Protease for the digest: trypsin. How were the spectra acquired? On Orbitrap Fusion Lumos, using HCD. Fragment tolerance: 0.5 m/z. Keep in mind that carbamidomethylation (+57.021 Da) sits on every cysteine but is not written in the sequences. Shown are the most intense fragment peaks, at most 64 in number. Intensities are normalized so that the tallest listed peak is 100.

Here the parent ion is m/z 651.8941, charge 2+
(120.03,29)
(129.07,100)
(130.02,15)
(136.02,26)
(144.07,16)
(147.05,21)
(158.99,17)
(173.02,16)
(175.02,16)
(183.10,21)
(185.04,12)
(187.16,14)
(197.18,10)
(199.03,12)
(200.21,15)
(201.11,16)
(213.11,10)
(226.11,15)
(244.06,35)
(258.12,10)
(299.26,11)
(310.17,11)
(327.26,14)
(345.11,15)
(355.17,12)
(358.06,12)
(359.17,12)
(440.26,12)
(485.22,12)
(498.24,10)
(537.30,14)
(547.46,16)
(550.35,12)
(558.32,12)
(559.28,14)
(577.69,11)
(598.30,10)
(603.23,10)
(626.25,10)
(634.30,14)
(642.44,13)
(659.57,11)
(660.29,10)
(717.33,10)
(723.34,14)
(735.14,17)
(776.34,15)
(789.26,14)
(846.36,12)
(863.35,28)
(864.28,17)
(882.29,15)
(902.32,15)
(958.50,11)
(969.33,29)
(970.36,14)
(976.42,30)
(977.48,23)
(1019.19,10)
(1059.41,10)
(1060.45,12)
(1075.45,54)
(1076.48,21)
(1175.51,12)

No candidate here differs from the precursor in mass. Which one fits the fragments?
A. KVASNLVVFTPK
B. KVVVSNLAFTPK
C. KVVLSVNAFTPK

Pick C, KVVLSVNAFTPK. Matched b and y ions: 7 for A, 8 for B and 12 for C.

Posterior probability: 99%
Peak identities:
  147.05 y1
  244.06 y2
  345.11 y3
  776.34 y7
  863.35 y8
  976.42 y9
  1075.45 y10
  327.26 b3
  440.26 b4
  626.25 b6
  958.50 b9
  129.07 y1-H2O
  226.11 y2-H2O
  846.36 y8-NH3
  310.17 b3-NH3
  723.34 b7-NH3
  598.30 a6
  120.03 immonium F
  864.28 y8 13C
  977.48 y9 13C
  1076.48 y10 13C